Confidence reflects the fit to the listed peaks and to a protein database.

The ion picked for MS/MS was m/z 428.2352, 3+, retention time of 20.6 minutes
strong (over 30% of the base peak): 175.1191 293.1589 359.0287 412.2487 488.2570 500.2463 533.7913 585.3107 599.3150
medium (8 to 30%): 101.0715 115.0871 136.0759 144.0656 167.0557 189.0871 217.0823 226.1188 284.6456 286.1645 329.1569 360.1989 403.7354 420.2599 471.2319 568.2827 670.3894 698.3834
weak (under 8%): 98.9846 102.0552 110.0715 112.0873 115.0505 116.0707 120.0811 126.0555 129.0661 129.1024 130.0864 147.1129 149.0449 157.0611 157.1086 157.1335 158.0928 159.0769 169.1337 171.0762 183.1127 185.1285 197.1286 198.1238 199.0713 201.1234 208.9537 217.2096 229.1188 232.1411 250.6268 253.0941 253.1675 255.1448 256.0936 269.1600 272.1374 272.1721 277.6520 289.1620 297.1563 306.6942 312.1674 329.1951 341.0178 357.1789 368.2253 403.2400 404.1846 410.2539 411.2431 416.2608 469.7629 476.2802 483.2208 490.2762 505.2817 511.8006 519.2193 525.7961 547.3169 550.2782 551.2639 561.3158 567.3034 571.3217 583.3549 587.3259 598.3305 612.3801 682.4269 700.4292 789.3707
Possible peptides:
- LRDDVVPQANR (prob. 99%)
PTMs: none
Monoisotopic mass: 1281.6789 Da
Error: +3.8 ppm
Protein: Integral membrane export protein (FRAAL1424, Q0RQU1)
Species: Frankia alni
Order taken from the database: L1-D4
Peak assignments: y1 = 175.1191, y2 = 289.1620, y3 = 360.1989, y4 = 488.2570, y5 = 585.3107, y5(2+) = 293.1589, b4 = 500.2463, b4(2+) = 250.6268, b5 = 599.3150, b6 = 698.3834, y1-H2O = 157.1086, y1-NH3 = 158.0928, y2-NH3 = 272.1374, y4-NH3 = 471.2319, y5-NH3 = 568.2827, y5-NH3(2+) = 284.6456, b2-NH3 = 253.1675, b4-NH3 = 483.2208, a5 = 571.3217, a6 = 670.3894, int(VP-CO) = 169.1337, int(VP) = 197.1286, int(PQ-CO) = 198.1238, int(PQ) = 226.1188, int(PQA) = 297.1563, Imm-Q = 101.0715, Imm-R-NH3 = 112.0873

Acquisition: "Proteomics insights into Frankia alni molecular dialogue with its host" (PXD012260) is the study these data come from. Sample source (organism): Frankia alni ACN14a. The sample: strain: ACN14a. Proteins were cut into peptides with trypsin. MS instrument: Q Exactive.